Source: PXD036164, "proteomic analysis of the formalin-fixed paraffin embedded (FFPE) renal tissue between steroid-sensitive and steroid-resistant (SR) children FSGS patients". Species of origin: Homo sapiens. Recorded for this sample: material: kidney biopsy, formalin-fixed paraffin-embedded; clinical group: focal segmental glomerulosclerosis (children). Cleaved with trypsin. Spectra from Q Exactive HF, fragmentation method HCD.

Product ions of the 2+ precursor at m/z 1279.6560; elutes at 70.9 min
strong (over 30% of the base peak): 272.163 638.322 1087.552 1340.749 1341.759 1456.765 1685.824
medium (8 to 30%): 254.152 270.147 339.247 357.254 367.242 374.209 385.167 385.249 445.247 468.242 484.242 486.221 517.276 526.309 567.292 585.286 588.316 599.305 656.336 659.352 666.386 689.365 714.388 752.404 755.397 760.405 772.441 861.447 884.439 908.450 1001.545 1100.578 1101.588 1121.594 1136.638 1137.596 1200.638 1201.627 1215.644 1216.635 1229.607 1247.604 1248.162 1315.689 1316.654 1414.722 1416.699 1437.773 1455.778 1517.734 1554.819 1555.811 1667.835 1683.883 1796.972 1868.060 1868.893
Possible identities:
#1 [+27.9949]-LGADVTAVEFLGHVGGVGIDM[+15.9949]EISK - 40%
#2 another sequence or form - 60%
Neutral mass: 2557.297 Da
Marked peaks: {"270.147": "b3", "385.167": "b4", "484.242": "b5", "585.286": "b6", "638.322": "b7-H2O", "656.336": "b7", "755.397": "b8", "884.439": "b9", "908.450": "y8", "1087.552": "y21(2+)", "1201.627": "b12", "1414.722": "y14"}